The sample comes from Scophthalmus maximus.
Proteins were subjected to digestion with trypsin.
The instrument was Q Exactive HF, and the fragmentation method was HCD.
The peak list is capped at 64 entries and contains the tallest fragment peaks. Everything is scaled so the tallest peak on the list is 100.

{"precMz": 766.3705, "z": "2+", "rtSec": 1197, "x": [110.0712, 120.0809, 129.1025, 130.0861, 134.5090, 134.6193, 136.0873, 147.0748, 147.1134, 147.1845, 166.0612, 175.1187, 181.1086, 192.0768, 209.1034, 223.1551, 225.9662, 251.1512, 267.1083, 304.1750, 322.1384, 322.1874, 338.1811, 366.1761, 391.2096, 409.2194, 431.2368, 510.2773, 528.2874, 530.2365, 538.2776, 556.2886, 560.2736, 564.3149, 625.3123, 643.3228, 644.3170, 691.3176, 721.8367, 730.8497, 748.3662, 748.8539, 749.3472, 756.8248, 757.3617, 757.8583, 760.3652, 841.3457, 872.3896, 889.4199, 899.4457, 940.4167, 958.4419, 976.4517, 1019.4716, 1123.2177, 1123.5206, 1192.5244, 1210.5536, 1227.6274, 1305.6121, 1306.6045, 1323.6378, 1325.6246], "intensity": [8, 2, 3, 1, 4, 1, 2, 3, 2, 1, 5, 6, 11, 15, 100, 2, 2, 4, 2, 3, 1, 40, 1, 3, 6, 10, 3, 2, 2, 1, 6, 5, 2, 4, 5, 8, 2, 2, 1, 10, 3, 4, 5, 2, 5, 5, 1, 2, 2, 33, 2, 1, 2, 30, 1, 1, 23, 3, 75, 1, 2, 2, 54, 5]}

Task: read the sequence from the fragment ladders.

The 2+ precursor at m/z 766.3705 corresponds to a neutral mass of 1530.726 Da.

From the C-terminus, the y series, with water plus one proton (19.018) as its origin:
y1 175.1187: +156.1009 = R
y3 431.2368: +256.1181 = possibly Q + Q
y4 560.2736: +129.0368 = E
y5 691.3176: +131.0440 = M
y7 889.4199: +198.1023 = possibly P + T
y8 976.4517: +87.0318 = S
y9 1123.5206: +147.0689 = F
y10 1210.5536: +87.0330 = S
y11 1323.6378: +113.0842 = L/I
What is left from the last y ion to MH+: 208.10 = possibly A + H

For the b series, read from the N-terminus and start from a proton (1.007):
b2 209.1034: +208.0961 = possibly A + H
b3 322.1874: +113.0840 = L/I
b4 409.2194: +87.0320 = S
b5 556.2886: +147.0692 = F
b6 643.3228: +87.0342 = S

That gives <gap 208.0961>LSFS<gap 198.1023>ME<gap 256.1181>R; these steps do not settle the rest. Leu and Ile weigh the same, so both are written L.

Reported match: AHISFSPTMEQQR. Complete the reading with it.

208.0961 Da is AH, whose residues add up to 208.096.
198.1023 Da is PT, whose residues add up to 198.100.
256.1181 Da is QQ, whose residues add up to 256.117.
Whole peptide: calculated 1530.725 Da, measured 1530.726.

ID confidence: 99%
Explained peaks:
immonium H	110.0712
immonium F	120.0809
y1	175.1187
a2	181.1086
b2	209.1034
int. HI-CO	223.1551
int. HI	251.1512
b3-H2O	304.1750
int. SFS	322.1384
b3	322.1874
int. HIS	338.1811
b4-H2O	391.2096
b4	409.2194
y3	431.2368
b5-H2O	538.2776
b5	556.2886
y4	560.2736
b6-H2O	625.3123
b6	643.3228
y5	691.3176
y12^2	730.8497
prec-H2O^2	757.3617
prec-NH3^2	757.8583
y7-NH3	872.3896
y7	889.4199
y8-H2O	958.4419
y8	976.4517
y9	1123.5206
y10	1210.5536
y11-NH3	1306.6045
y11	1323.6378